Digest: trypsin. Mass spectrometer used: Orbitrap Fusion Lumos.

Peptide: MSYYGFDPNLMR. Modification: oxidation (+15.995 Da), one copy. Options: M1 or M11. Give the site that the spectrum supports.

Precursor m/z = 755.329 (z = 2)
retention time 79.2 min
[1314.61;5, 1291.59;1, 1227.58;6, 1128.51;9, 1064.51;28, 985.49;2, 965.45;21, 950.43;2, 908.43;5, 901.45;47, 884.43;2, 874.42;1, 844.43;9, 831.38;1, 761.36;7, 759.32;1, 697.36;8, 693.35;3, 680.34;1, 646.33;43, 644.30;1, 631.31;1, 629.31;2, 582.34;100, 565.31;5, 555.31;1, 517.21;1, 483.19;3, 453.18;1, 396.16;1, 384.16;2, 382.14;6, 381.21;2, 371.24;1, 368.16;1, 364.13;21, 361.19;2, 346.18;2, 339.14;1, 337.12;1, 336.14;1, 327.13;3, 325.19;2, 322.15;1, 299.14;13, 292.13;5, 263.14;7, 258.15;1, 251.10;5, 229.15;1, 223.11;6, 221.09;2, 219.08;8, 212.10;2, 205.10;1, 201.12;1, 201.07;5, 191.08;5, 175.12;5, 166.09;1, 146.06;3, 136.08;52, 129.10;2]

The signal assigned to y5 at 646.33, y8 at 965.45 and y9 at 1128.51 is compatible with M11 and not with M1. M11 is the modified position, so the peptide reads MSYYGFDPNLM(+15.99)R.

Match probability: 0.99
Fragment ions: 136.08 imm. Y, 175.12 y1, 191.08 a2, 201.07 b2-H2O, 219.08 b2, 258.15 y2-CH4SO, 322.15 y2, 325.19 internal PNL, 364.13 b3-H2O, 368.16 internal YGF, 371.24 y3-CH4SO, 382.14 b3, 384.16 internal YYG, 483.19 internal YGFD, 582.34 y5-CH4SO, 629.31 y5-NH3, 646.33 y5, 697.36 y6-CH4SO, 761.36 y6, 844.43 y7-CH4SO, 901.45 y8-CH4SO, 908.43 y7, 965.45 y8, 1064.51 y9-CH4SO, 1128.51 y9, 1227.58 y10-CH4SO, 1291.59 y10, 1314.61 y11-CH4SO